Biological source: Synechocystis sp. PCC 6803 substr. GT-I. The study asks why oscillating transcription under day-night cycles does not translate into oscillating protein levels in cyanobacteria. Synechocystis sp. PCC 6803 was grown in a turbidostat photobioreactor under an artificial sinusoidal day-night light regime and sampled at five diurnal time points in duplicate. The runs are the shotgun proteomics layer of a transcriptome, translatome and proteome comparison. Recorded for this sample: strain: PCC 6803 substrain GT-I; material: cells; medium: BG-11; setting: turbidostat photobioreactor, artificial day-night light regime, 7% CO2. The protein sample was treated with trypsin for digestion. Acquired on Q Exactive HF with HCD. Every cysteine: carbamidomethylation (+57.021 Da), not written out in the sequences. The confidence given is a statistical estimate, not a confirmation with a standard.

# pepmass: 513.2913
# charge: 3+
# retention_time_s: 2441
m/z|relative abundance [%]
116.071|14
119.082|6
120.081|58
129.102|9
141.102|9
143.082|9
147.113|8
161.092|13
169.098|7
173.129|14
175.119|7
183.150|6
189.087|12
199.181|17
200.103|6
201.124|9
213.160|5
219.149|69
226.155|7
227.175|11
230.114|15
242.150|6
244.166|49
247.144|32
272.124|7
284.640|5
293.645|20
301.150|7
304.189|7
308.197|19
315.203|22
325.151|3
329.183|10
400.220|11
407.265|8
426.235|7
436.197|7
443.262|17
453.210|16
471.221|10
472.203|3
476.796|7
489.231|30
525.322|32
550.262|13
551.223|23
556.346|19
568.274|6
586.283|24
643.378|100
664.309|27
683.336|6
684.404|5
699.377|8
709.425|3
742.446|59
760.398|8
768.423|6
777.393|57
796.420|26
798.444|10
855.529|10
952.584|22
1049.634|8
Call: STTQAPPLVSLQAPK
Estimated confidence: 99%
Modified residues: none
Calculated monoisotopic mass: 1536.8512 Da
Error: +0.6 ppm
Share of listed intensity explained: 59%
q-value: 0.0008
Source protein: Putative OxPP cycle protein OpcA (opcA, P73720)
Protein positions: 20-34
Organism: Synechocystis sp.
Neutral mass: 1536.852 Da
Order not shown by the fragments: S1-T2, T3-A5
What each peak is:
m/z 129.102: y1-H2O
m/z 141.102: int(AP-CO)
m/z 147.113: y1
m/z 161.092: a2
m/z 169.098: int(AP)
m/z 173.129: int(SL-CO)
m/z 189.087: b2
m/z 200.103: int(QA)
m/z 201.124: int(SL)
m/z 213.160: int(LV)
m/z 226.155: y2-H2O
m/z 230.114: int(TQ)
m/z 242.150: int(LQ)
m/z 244.166: y2
m/z 272.124: b3-H2O
m/z 301.150: int(TQA)
m/z 308.197: int(PPL)
m/z 315.203: y3
m/z 329.183: int(SLQ)
m/z 400.220: int(SLQA)
m/z 407.265: int(PPLV)
m/z 426.235: y4-NH3
m/z 443.262: y4
m/z 471.221: b5-H2O
m/z 472.203: b5-NH3
m/z 476.796: y9(2+)
m/z 489.231: b5
m/z 525.322: y10(2+)
m/z 556.346: y5
m/z 568.274: b6-H2O
m/z 586.283: b6
m/z 643.378: y6
m/z 683.336: b7
m/z 742.446: y7
m/z 768.423: a8
m/z 796.420: b8
m/z 855.529: y8
m/z 952.584: y9
m/z 1049.634: y10